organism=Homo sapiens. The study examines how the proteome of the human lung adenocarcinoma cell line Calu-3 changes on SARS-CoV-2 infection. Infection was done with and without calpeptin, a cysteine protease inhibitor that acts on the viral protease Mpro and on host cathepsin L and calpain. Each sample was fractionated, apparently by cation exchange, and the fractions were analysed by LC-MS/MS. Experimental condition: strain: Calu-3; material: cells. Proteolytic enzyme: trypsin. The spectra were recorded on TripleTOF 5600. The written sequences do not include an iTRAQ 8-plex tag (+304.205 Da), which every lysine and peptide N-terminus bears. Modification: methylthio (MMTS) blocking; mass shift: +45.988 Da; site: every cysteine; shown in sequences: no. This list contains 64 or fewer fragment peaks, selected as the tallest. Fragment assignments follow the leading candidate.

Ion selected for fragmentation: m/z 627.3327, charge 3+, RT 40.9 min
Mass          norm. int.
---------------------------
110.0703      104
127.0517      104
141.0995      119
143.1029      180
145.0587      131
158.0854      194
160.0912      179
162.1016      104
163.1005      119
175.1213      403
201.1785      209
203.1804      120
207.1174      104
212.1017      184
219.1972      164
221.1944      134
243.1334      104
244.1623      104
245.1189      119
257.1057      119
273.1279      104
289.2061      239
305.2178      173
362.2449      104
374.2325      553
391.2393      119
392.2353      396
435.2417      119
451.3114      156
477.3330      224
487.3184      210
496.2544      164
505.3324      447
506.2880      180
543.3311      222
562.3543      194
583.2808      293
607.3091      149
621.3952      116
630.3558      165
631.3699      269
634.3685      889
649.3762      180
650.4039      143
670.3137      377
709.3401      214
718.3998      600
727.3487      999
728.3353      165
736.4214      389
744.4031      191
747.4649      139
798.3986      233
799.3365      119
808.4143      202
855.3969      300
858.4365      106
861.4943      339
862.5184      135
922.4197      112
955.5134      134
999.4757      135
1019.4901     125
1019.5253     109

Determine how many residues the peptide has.
14 residues.

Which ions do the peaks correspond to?
175.1213 = y1, 435.2417 = y3, 477.3330 = a2, 487.3184 = b2-18, 505.3324 = b2, 506.2880 = y4, 543.3311 = y5-64, 634.3685 = b3, 744.4031 = y7-64, 747.4649 = b4, 808.4143 = y7, 861.4943 = b5, 1019.4901 = y9

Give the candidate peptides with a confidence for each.
SLELNPNNSTAM[+15.9949]LR (near certain)

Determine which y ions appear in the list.
y1, y3, y4, y7 and y9.